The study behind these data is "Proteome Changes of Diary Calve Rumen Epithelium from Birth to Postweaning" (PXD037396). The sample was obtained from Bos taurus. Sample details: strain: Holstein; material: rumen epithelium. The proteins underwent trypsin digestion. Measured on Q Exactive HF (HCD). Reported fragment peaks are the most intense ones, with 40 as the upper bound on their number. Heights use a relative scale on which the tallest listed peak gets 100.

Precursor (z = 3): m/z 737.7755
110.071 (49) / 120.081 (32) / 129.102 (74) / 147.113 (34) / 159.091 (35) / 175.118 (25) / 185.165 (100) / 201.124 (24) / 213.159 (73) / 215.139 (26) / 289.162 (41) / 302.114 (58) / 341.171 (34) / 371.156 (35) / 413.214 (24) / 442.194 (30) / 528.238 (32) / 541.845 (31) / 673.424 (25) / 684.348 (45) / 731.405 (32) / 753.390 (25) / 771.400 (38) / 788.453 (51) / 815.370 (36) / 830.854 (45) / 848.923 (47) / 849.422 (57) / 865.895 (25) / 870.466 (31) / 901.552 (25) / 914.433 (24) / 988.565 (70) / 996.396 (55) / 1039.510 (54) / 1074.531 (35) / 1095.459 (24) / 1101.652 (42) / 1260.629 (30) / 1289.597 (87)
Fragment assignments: y1-H2O 129.102, y1 147.113, y7 673.424, y8 788.453, y10 988.565, y11 1101.652
Match: KVAGMAKPTLIISLN[+0.9840]GGVVTIK
Match confidence: 90%
Competing matches: -
Calculated monoisotopic mass: 2210.3072 Da; Error: -1.1 ppm; Share of listed intensity explained: 18%; Cleavages seen: 5 of 21; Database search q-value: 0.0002; Protein's organism: Bos taurus; Observed mass: 2210.305 Da; Residues the ladder does not order: K1-I11, S13-L14, G16-I21